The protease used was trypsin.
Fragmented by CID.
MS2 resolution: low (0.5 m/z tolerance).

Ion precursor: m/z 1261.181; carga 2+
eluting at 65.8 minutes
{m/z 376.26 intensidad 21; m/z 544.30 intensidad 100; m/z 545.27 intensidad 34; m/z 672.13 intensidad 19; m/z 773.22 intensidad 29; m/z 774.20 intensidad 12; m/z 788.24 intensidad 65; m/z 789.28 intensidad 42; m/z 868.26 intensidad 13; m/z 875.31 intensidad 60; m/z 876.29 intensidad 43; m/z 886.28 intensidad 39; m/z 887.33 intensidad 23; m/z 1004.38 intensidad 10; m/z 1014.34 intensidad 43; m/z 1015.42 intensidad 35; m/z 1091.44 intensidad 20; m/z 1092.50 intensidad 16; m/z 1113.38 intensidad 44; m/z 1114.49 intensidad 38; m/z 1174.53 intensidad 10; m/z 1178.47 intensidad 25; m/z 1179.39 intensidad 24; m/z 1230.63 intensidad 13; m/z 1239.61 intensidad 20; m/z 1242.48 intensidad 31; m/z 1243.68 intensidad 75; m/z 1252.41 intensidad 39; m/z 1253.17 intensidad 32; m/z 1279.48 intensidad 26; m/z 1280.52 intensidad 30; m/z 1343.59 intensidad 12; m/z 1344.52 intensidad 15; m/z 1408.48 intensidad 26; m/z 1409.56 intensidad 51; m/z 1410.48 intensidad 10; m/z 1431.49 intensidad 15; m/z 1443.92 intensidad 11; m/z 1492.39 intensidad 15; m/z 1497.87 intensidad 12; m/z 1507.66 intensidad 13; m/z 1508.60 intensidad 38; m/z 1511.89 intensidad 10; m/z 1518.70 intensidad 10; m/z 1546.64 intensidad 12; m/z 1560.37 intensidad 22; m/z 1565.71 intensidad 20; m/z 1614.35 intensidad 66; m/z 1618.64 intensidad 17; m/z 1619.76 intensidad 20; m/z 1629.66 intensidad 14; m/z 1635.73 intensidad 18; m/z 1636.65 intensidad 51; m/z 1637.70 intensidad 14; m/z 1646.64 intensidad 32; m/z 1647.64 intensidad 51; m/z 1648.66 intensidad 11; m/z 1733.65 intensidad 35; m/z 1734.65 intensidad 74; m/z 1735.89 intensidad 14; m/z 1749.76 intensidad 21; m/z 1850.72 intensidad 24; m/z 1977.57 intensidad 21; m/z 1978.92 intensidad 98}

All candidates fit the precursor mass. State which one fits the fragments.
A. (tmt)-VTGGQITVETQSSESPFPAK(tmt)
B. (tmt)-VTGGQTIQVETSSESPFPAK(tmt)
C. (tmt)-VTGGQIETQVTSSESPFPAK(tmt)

Candidate B: (tmt)-VTGGQTIQVETSSESPFPAK(tmt).

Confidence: 99%
Fragment assignments: y1 at 376.26 | y3 at 544.30 | y3 M+1 at 545.27 | b5 at 672.13 | b6 at 773.22 | b6 M+1 at 774.20 | y5 at 788.24 | y5 M+1 at 789.28 | b7-H2O at 868.26 | y6 at 875.31 | b7 at 886.28 | b7 M+1 at 887.33 | y7 at 1004.38 | b8 at 1014.34 | b8 M+1 at 1015.42 | y8 at 1091.44 | y8 M+1 at 1092.50 | b9 at 1113.38 | b9 M+1 at 1114.49 | y9 at 1178.47 | b10 at 1242.48 | parent-H2O++ at 1252.41 | y10 at 1279.48 | b11 at 1343.59 | y11 at 1408.48 | y12 at 1507.66 | y13-NH3 or a14 at 1618.64 | b14-NH3 at 1629.66 | y13 at 1635.73 | b14 at 1646.64 | b15 at 1733.65